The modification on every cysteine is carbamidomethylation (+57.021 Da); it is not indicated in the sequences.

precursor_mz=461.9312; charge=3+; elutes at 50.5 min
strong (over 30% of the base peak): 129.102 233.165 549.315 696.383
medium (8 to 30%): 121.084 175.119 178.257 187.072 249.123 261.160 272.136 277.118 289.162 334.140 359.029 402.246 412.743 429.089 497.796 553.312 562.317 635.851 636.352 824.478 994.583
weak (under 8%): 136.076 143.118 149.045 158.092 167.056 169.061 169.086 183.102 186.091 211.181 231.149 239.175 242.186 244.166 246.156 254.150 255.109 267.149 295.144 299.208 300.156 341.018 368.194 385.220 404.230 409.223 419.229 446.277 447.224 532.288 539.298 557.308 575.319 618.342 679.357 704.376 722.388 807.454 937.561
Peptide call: LFEGLKFFLNR
How sure: 99%
Alternatives: none
Mods: none; Formula: C68H102N16O15; Monoisotopic mass: 1382.7711 Da; Precursor error: +0.5 ppm; Cleavages seen: 10 of 10; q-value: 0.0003; Protein: Pescadillo homolog (PES1, O00541); Neutral mass: 1382.772 Da; Residues the ladder does not order: none
Explained peaks: [(158.092, "y1-NH3"), (169.061, "int. EG-H2O"), (175.119, "y1"), (187.072, "int. EG"), (233.165, "a2"), (242.186, "int. LK"), (249.123, "int. FE-CO"), (261.160, "b2"), (267.149, "int. FF-CO"), (272.136, "y2-NH3"), (277.118, "int. FE"), (289.162, "y2"), (295.144, "int. FF"), (299.208, "int. GLK"), (300.156, "int. EGL"), (334.140, "int. FEG"), (385.220, "y3-NH3"), (402.246, "y3"), (404.230, "y6-NH3 2+"), (412.743, "y6 2+"), (419.229, "a4"), (446.277, "int. GLKF"), (447.224, "b4"), (497.796, "y8 2+"), (532.288, "y4-NH3"), (549.315, "y4"), (553.312, "y9-H2O 2+"), (562.317, "y9 2+"), (635.851, "y10 2+"), (636.352, "y10 2+ isotope"), (679.357, "y5-NH3"), (696.383, "y5"), (807.454, "y6-NH3"), (824.478, "y6"), (937.561, "y7"), (994.583, "y8")]

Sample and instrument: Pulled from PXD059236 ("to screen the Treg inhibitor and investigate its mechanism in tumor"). Source species: Homo sapiens. Recorded for this sample: strain: HEK293T expressing RUNX1-Clu-Myc; genotype: overexpression of RUNX1-Clu-Myc; treatment: MG132 then Lanatoside C; dose: MG132 5 µM; time: MG132 1 h, then Lanatoside C 6 h. The proteins had been digested by trypsin. Instrument: Orbitrap Fusion Lumos (fragmentation by HCD).